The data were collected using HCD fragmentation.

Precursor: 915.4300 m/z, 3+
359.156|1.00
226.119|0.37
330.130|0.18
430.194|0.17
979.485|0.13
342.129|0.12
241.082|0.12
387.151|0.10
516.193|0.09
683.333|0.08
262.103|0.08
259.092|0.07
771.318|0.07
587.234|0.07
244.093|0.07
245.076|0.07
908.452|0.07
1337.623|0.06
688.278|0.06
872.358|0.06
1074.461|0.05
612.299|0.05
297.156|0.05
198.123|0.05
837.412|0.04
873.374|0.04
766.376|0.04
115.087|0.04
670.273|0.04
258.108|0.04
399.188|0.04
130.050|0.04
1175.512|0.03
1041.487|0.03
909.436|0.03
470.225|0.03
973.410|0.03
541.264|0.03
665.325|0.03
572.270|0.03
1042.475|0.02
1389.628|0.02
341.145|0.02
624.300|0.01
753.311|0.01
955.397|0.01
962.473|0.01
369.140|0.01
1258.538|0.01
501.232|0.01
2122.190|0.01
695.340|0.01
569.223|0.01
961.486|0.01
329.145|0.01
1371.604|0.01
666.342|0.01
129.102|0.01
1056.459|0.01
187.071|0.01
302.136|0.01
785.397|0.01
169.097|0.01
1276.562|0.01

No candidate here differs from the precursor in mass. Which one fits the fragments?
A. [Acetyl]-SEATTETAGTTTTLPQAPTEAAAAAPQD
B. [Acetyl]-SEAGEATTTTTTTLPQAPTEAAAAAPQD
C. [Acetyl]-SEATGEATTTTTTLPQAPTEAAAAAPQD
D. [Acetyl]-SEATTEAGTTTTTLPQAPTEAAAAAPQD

[Acetyl]-SEAGEATTTTTTTLPQAPTEAAAAAPQD, option B. Matched fragment ions of the b and y series: 10 for A, 14 for B, 11 for C and 10 for D.

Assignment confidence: 0.99
Fragment assignments: b_1 = 130.05, int(AP) = 169.10, int(GE) = 187.07, int(PQ-CO) = 198.12, int(PQ) = 226.12, b_2-H2O = 241.08, y_2-H2O = 244.09, y_2-NH3 = 245.08, int(EAG) = 258.11, b_2 = 259.09, y_2 = 262.10, int(PQA) = 297.16, a_3 = 302.14, int(AGEA) = 329.15, b_3 = 330.13, y_3-H2O = 341.15, y_3-NH3 = 342.13, y_3 = 359.16, b_4-H2O = 369.14, b_4 = 387.15, int(APTE) = 399.19, y_4 = 430.19, int(PTEAA) = 470.23, y_5 = 501.23, b_5 = 516.19, int(PTEAAA) = 541.26, b_6-H2O = 569.22, y_6 = 572.27, b_6 = 587.23, int(PQAPTE) = 624.30, b_7-H2O = 670.27, b_7 = 688.28, b_8-H2O = 771.32, b_9-H2O = 872.36, parent-H2O+++ = 909.44, b_10-H2O = 973.41, y_11 = 1041.49, b_11-H2O = 1074.46, b_12-H2O = 1175.51, b_13-H2O = 1276.56, y_14 = 1337.62, b_14-H2O = 1389.63